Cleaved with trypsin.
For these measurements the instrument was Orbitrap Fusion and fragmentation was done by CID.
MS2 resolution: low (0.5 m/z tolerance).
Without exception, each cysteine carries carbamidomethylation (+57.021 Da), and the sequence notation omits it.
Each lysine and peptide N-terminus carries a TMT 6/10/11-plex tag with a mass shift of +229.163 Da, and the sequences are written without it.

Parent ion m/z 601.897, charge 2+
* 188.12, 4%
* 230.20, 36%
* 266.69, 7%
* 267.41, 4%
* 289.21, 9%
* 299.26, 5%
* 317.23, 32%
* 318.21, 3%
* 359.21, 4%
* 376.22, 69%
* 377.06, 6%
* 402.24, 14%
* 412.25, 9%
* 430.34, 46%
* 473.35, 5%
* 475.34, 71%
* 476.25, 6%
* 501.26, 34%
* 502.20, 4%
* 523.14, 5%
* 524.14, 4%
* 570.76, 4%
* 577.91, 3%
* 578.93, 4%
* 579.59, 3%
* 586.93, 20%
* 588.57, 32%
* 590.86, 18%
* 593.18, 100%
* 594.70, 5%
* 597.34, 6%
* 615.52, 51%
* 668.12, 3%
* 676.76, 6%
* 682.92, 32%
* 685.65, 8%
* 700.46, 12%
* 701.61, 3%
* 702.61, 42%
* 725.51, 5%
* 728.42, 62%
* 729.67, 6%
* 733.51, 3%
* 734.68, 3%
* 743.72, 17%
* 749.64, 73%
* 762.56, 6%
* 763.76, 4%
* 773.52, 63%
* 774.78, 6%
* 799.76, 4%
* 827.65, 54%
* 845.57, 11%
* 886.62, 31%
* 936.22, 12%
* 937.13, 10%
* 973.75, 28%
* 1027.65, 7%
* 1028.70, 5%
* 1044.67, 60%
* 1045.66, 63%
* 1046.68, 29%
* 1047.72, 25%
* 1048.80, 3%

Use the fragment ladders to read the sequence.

The precursor ion (m/z 601.897, charge 2+) has a neutral mass of 1201.779 Da.

y ladder, starting at 19.018 for water plus a proton, read from the C-terminus:
y1 376.22: +357.20 = K(+229.16)
y2 475.34: +99.12 = V
y3 588.57: +113.23 = L/I
y4 702.61: +114.04 = N
y5 773.52: +70.91 = A
y6 886.62: +113.10 = L/I
The last y ion falls 316.17 short of MH+, which corresponds to S with the terminal +229.16

The b ions, taken from the N-terminus, build up from a proton (1.007):
b1 317.23: +316.22 = S with the terminal +229.16
b2 430.34: +113.11 = L/I
b3 501.26: +70.92 = A
b4 615.52: +114.26 = N
b5 728.42: +112.90 = L/I
b6 827.65: +99.23 = V
Final b -> MH+ less water: 357.13 = K(+229.16)

The matching peptide is SIANIVK; 1201.780 Da is its calculated mass. The masses do not tell L from I, so that choice is not read from the ladders.

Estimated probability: 99%
Ions assigned:
376.22	y1
475.34	y2
588.57	y3
702.61	y4
773.52	y5
886.62	y6
317.23	b1
430.34	b2
501.26	b3
615.52	b4
728.42	b5
827.65	b6
359.21	y1-NH3
412.25	b2-H2O
597.34	b4-H2O
289.21	a1
402.24	a2
473.35	a3
700.46	a5
593.18	precursor-H2O++
377.06	y1 iso1
476.25	y2 iso1
502.20	b3 iso1